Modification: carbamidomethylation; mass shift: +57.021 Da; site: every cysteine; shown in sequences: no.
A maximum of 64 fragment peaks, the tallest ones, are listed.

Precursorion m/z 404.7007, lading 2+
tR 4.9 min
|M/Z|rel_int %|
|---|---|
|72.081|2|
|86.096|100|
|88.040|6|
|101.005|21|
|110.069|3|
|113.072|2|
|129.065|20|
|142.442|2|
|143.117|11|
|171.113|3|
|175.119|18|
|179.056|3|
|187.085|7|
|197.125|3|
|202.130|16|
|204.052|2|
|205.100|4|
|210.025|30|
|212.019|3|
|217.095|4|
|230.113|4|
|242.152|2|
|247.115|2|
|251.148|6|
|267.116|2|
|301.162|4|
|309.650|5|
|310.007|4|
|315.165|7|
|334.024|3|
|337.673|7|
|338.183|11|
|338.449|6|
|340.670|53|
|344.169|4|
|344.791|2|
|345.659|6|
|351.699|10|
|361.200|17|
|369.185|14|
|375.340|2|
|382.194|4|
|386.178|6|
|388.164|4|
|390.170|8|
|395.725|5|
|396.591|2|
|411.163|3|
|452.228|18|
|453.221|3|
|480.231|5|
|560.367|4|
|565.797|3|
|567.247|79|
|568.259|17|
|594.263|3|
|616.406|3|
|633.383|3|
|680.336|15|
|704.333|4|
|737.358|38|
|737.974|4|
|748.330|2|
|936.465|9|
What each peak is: 175.119: y1, 338.183: y2, 452.228: y3, 567.247: y4, 680.336: y5, 340.670: y5²⁺, 737.358: y6, 369.185: y6²⁺, 129.065: b2, 242.152: b3, 143.117: int. GL-CO, 171.113: int. GL, 86.096: imm L/I, 88.040: imm D
Peptide candidates: {"AGLDNYR": "99%"}
Modifications: none; Molecular formula: C34H53N11O12; Error: -0.8 ppm; Matched intensity: 57%; Source protein: Lysozyme D1 (LOC100055156, F7DXW1); Taxon: Equus caballus; Precursor neutral mass: 807.387 Da

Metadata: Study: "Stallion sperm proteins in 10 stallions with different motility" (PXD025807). Source species: Equus caballus. Sample details: material: spermatozoa; method: reversed-phase UHPLC, positive ESI, Q-TOF, auto MS/MS, label-free. Digestion: trypsin. The fragments were produced by CID.